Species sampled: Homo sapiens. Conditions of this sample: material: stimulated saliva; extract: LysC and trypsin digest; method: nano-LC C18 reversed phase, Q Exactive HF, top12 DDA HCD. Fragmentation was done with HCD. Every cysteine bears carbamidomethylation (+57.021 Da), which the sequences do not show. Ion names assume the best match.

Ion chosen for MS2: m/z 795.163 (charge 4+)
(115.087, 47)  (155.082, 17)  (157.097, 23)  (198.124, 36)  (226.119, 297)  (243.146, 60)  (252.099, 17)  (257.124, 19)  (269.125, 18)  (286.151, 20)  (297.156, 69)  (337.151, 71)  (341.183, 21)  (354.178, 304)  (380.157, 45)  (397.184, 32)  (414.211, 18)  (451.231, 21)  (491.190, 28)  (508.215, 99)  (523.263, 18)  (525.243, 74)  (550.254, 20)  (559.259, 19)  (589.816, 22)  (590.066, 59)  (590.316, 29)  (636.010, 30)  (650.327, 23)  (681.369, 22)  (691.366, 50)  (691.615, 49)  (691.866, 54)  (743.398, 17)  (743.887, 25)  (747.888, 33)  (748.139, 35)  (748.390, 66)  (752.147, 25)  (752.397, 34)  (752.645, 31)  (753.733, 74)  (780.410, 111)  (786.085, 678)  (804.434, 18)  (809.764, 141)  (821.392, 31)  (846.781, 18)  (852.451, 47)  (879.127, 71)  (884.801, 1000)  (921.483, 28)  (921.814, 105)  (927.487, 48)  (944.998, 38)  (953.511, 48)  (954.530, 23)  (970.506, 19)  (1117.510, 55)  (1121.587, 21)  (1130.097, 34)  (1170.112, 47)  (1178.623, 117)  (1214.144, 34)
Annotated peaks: y26 3+ at 884.801 | y23 3+ at 786.085 | internal PQQ at 354.178 | y2-H2O at 226.119 | y24 3+ at 809.764 | y23 2+ at 1178.623 | b5-NH3 at 508.215 | b5 at 525.243 | y22 3+ at 753.733 | internal PQA at 297.156 | y18 2+ at 953.511 | y27 3+ at 927.487 | y23-NH3 2+ at 1170.112 | y25 3+ at 852.451 | b4-NH3 at 380.157 | y18-NH3 2+ at 944.998 | y29 4+ iso1 at 752.397 | y24 2+ at 1214.144 | y22 2+ at 1130.097 | b4 at 397.184 | y29 4+ iso2 at 752.645 | b8 at 821.392 | y18 3+ at 636.010 | y29 4+ at 752.147 | internal PQQPQA at 650.327 | y6 at 681.369 | internal PQQP at 451.231 | y22-NH3 2+ at 1121.587 | y3 at 341.183 | internal QQ at 257.124 | b3 at 269.125 | internal GP at 155.082 | b3-NH3 at 252.099
Hits:
1. GNPQQPQAPPAGQPQGPPRPPQGGRPSRPPQ picked at isotope +1 - 90%
Mods: none | Elemental formula: C136H214N48O41 | Calculated monoisotopic mass: 3175.6136 Da | Matched intensity: 74% | Cleavages seen: 11 of 30 | Order taken from the database: G1-N2, P10-Q13, P14-R25, P26-R28, P29-Q31